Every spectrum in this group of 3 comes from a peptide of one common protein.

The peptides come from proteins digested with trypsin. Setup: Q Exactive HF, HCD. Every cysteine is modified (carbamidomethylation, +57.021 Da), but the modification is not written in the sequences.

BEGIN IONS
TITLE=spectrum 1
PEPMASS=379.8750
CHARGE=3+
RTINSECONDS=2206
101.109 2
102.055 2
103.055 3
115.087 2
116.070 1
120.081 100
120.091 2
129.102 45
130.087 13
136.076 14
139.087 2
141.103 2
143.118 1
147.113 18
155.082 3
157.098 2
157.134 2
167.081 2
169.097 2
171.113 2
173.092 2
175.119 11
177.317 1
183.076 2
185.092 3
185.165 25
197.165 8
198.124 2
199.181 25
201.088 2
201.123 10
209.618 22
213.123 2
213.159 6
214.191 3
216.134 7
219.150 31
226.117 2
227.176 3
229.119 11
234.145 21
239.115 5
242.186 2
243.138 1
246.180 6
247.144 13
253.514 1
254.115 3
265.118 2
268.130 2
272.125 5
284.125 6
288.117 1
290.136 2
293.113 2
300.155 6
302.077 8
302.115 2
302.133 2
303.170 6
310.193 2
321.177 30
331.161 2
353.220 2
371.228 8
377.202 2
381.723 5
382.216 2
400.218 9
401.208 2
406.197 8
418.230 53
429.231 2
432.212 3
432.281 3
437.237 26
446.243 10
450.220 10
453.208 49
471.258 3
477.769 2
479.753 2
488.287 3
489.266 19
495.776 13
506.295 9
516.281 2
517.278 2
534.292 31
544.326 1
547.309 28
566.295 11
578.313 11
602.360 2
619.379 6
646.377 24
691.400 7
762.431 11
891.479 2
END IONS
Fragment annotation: {"147.11": "y1", "234.15": "y2", "321.18": "y3", "450.22": "y4", "578.31": "y5", "691.40": "y6", "762.43": "y7", "381.72": "y7^2", "891.48": "y8", "446.24": "y8^2", "495.78": "y9^2", "247.14": "b2", "129.10": "y1-H2O", "130.09": "y1-NH3", "216.13": "y2-H2O", "303.17": "y3-H2O", "432.21": "y4-H2O", "437.24": "y8-H2O^2", "400.22": "b7-H2O^2", "219.15": "a2", "300.16": "int(VEA)", "101.11": "immonium K", "102.06": "immonium E", "120.08": "immonium F"}
Proposed peptide: FVEALKESSK, 99%
Likely interfering peptide: KIEYIAPSSK/3 at m/z 379.22, with b2 242.19, b3 371.23, y4 418.23, y5 489.27, b4 534.29

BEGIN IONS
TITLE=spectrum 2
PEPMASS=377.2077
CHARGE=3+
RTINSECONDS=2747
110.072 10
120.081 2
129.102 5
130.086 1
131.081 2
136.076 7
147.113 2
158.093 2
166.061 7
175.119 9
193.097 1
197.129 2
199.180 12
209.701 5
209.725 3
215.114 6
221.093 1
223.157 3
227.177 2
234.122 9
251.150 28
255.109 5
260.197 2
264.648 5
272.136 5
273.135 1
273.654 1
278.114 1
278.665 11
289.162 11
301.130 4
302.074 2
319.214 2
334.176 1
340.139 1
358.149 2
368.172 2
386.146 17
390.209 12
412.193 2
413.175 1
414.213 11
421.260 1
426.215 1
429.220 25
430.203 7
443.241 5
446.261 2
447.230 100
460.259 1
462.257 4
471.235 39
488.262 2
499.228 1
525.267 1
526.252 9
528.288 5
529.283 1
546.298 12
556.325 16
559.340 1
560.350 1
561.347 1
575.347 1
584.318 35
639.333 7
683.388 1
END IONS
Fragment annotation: {"175.12": "y1", "289.16": "y2", "390.21": "y3", "447.23": "y4", "546.30": "y5", "273.65": "y5^2", "251.15": "b2", "414.21": "b3", "471.24": "b4", "584.32": "b5", "683.39": "b6", "158.09": "y1-NH3", "272.14": "y2-NH3", "429.22": "y4-H2O", "430.20": "y4-NH3", "215.11": "y4-H2O^2", "528.29": "y5-H2O", "264.65": "y5-H2O^2", "223.16": "a2", "443.24": "a4", "556.33": "a5", "193.10": "int(YG-CO)", "221.09": "int(YG)", "273.14": "int(HY-CO)", "301.13": "int(HY)", "334.18": "int(YGI)", "358.15": "int(HYG)", "110.07": "immonium H", "136.08": "immonium Y"}
Proposed peptide: IHYGIVGTNR, 99%

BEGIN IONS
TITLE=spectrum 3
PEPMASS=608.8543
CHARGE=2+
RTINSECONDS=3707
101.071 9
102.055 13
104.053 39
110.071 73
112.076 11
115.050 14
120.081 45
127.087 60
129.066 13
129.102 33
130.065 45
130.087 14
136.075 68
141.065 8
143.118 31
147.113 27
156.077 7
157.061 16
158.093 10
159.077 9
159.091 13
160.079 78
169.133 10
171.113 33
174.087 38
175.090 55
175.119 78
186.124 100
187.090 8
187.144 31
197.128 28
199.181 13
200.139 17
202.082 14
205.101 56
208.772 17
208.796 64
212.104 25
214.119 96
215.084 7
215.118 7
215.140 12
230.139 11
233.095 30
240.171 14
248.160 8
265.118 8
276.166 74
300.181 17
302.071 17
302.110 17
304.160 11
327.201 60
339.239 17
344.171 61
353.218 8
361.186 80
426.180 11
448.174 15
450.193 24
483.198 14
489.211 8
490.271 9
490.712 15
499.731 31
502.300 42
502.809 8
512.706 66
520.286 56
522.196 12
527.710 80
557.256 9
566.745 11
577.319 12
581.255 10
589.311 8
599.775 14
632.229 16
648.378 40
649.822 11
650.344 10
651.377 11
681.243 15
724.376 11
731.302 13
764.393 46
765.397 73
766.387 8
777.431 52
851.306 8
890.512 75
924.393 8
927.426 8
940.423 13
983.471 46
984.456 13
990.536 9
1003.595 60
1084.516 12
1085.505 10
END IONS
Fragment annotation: {"175.12": "y1", "276.17": "y2", "520.29": "y4", "648.38": "y5", "777.43": "y6", "890.51": "y7", "1003.60": "y8", "502.30": "y8^2", "214.12": "b2", "327.20": "b3", "158.09": "y1-NH3", "186.12": "a2", "102.06": "immonium E", "120.08": "immonium F"}
Proposed peptide: NVLLEKPFTR, 99%

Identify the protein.
Oxidoreductase (BSQ49_08400, A0A3Q8CMA5, Liquorilactobacillus hordei).

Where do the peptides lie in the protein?
IHYGIVGTNR (5-14), FVEALKESSK (19-28), NVLLEKPFTR (92-101).

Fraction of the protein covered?
30 out of 324 residues (9%).